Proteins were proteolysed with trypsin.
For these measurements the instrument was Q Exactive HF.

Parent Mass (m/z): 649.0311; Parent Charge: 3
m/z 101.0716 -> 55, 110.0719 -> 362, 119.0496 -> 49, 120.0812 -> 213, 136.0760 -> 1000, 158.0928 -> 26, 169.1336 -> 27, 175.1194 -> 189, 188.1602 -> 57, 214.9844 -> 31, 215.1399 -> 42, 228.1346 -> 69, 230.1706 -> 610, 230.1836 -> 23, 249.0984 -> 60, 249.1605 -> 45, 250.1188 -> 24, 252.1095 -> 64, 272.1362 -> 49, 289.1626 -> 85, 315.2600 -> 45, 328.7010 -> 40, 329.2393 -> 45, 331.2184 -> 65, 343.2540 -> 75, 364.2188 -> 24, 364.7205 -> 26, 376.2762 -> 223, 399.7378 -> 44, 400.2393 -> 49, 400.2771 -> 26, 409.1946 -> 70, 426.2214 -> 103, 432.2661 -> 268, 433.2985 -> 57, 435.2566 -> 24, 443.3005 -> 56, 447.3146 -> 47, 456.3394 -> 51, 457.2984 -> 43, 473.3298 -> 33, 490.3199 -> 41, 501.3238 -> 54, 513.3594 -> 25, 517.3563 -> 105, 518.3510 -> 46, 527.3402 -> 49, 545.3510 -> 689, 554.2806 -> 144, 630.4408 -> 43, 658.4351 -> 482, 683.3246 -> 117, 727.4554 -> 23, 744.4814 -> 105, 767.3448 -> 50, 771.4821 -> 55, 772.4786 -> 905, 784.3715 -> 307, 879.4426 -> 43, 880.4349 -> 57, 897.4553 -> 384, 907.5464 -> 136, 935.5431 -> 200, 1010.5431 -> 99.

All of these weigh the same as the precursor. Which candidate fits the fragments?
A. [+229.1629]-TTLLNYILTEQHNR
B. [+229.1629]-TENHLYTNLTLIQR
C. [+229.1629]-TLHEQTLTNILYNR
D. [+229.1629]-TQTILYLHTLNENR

It is A, [+229.1629]-TTLLNYILTEQHNR. b and y ions matched in the spectrum: 14 for A, 2 for B, 3 for C and 3 for D.

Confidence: confident
Peak annotations: 136.08 = immonium Y, 772.48 = b5, 545.35 = b3, 230.17 = whole tag, 658.44 = b4, 897.46 = y7, 110.07 = immonium H, 784.37 = y6, 432.27 = b2, 935.54 = b6, 175.12 = y1, 554.28 = y4, 907.55 = a6, 683.32 = y5, 744.48 = a5, 517.36 = a3, 426.22 = y3, 1010.54 = y8, 289.16 = y2, 409.19 = y3-17, 228.13 = int. LN, 331.22 = b1, 252.11 = int. HN, 880.43 = y7-17, 101.07 = immonium Q, 767.34 = y6-17, 272.14 = y2-17, 527.34 = b3-18, 879.44 = y7-18, 630.44 = a4, 215.14 = int. TL, 158.09 = y1-17